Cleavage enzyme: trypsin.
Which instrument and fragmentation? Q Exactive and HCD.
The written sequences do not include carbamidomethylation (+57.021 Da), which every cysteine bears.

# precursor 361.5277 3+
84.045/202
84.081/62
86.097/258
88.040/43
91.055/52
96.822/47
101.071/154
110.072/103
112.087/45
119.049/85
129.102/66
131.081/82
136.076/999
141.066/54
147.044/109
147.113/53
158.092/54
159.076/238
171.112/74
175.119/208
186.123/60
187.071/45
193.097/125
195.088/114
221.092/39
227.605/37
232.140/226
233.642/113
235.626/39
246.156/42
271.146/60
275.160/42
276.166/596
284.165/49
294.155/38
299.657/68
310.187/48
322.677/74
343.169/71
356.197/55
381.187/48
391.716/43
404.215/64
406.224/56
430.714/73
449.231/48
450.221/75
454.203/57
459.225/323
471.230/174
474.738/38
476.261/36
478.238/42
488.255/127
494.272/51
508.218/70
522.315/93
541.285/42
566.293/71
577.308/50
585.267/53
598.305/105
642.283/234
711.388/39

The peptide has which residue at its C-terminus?
Arginine, i.e. R.

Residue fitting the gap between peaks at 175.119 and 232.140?
gap=57.021; residue=glycine (G); residue mass=57.021

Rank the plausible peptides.
VGHSLTQQGR
P(correct): 99%
Alternatives: nothing close

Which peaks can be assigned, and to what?
84.045 [imm. Q-NH3], 86.097 [imm. L/I], 101.071 [imm. Q], 110.072 [imm. H], 112.087 [imm. R-NH3], 129.102 [a2], 158.092 [y1-NH3], 175.119 [y1], 232.140 [y2], 294.155 [b3], 343.169 [y3-NH3], 381.187 [b4], 471.230 [y4-NH3], 476.261 [b5-H2O], 488.255 [y4], 494.272 [b5], 577.308 [b6-H2O]

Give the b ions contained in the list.
b3, b4 and b5.